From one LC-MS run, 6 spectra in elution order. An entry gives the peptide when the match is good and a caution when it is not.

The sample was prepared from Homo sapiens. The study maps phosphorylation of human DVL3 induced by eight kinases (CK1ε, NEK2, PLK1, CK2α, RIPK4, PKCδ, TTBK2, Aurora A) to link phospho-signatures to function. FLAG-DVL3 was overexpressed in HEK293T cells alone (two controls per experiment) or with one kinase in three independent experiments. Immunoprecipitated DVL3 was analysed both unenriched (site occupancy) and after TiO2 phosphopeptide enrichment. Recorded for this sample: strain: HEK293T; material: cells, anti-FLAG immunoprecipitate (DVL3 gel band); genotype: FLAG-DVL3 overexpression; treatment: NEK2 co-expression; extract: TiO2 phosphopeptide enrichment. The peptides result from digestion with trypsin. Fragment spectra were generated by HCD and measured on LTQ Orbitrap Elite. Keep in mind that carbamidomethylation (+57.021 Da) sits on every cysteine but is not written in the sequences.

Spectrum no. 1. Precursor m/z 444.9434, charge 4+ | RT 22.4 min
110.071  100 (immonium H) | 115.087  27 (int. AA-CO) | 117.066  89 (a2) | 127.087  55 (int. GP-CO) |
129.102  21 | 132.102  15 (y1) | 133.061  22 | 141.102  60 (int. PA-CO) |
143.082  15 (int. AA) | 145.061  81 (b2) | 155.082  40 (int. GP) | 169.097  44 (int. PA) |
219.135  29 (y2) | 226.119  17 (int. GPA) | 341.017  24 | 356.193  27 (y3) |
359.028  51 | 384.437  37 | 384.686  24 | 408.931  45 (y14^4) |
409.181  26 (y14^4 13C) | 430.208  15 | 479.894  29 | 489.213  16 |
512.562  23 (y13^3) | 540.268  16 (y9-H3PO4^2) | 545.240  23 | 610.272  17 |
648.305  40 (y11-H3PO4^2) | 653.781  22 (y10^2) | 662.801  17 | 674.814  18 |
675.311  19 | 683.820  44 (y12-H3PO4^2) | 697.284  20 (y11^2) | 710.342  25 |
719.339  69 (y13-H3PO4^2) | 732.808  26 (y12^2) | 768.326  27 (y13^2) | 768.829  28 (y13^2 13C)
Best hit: SGPAASEHS[Phospho]HRSHHSL 60%; else SGPAASEHSHRS[Phospho]HHSL 40%
Too few site-determining ions to place the modification firmly.

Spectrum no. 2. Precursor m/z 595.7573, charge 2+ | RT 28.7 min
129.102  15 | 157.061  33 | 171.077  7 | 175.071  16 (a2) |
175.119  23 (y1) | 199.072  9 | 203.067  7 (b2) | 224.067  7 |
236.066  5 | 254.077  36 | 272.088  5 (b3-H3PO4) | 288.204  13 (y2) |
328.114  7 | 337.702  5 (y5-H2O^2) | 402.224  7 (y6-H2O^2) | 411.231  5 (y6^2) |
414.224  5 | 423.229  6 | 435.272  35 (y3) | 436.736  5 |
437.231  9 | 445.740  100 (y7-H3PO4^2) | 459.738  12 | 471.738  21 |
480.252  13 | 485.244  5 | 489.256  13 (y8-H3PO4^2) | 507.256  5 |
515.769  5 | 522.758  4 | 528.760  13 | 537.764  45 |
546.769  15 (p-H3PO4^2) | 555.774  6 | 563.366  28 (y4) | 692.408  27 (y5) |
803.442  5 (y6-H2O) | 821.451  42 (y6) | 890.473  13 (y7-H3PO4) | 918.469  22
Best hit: DSS[Phospho]EEKFLR 99%
Calculated monoisotopic mass: 1189.5016 Da

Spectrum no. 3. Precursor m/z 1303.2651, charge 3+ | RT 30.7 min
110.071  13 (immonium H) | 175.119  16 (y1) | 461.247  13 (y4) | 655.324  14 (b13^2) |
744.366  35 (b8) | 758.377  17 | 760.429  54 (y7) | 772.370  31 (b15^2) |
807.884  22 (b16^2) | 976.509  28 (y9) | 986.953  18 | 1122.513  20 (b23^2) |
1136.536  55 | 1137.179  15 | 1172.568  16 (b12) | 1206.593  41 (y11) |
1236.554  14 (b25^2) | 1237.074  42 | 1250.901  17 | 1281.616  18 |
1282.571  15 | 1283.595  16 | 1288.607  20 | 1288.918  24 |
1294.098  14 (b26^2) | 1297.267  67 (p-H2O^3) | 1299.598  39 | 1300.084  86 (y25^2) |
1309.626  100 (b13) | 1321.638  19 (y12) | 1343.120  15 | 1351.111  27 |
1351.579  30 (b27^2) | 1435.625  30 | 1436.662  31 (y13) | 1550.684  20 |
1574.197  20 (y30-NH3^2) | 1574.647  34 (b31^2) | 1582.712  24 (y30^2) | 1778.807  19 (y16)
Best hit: TGGIGDSRPPSFHPHAGGGSQENLDN[Deamidated]DTETDSLVSAQR 60%; else TGGIGDSRPPSFHPHAGGGSQENLDNDTETDSLVSAQR at M+1 25%

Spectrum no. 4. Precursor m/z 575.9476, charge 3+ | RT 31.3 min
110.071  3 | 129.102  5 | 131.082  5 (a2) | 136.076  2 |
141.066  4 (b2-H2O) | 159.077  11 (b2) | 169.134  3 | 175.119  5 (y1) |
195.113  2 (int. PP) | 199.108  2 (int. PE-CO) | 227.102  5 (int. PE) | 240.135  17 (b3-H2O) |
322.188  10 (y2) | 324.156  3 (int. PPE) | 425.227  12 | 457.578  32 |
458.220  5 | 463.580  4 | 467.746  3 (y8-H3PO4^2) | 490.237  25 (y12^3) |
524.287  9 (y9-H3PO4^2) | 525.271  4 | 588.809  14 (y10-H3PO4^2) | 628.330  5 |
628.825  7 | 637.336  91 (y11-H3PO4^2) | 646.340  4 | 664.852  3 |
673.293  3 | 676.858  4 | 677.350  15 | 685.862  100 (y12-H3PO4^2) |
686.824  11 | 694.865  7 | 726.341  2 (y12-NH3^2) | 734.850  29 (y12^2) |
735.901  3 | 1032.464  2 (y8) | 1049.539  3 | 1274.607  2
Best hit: ASVPPELTASRQS[Phospho]FR 50%; else ASVPPELTAS[Phospho]RQSFR 30%; else ASVPPELT[Phospho]ASRQSFR 20%
Too few site-determining ions to place the modification firmly.

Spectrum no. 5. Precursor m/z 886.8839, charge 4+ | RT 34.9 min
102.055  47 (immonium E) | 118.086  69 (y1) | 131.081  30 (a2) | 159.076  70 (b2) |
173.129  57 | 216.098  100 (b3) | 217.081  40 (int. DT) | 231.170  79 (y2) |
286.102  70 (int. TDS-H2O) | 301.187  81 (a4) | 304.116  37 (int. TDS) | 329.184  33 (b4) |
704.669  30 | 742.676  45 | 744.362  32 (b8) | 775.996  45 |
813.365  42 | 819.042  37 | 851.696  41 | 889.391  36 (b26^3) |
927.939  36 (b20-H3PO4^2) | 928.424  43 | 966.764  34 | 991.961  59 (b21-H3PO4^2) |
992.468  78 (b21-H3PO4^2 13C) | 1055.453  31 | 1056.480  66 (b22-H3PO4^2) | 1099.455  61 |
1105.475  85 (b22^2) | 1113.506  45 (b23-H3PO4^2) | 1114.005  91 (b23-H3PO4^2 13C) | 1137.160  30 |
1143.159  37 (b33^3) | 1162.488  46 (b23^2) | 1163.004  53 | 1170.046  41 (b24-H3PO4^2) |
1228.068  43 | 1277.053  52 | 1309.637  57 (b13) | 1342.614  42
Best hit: TGGIGDSRPPSFHPHAGGGS[Phospho]QENLDNDTETDSLV 85%
Calculated monoisotopic mass: 3543.5176 Da

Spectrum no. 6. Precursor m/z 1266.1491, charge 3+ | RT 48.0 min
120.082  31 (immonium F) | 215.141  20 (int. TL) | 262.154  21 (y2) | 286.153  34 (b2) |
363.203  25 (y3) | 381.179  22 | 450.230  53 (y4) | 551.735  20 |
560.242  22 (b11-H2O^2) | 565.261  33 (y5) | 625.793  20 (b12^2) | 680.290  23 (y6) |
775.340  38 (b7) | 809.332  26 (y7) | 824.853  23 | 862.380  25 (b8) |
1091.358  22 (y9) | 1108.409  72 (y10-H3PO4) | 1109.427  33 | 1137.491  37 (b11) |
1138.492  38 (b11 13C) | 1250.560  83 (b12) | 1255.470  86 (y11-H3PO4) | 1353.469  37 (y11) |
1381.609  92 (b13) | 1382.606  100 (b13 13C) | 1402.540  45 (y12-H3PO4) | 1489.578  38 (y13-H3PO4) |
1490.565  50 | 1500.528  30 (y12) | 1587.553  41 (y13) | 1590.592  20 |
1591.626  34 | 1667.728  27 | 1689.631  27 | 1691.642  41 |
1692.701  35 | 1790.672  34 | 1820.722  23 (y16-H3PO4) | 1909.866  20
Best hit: REPGGYDSSSTLMSS[Phospho]ELETTSFFDS[Phospho]DEDDSTSR at M+1 75%; else REPGGYDSSSTLMS[Phospho]SELETTSFFDS[Phospho]DEDDSTSR at M+1 20%
Too few site-determining ions to place the modification firmly.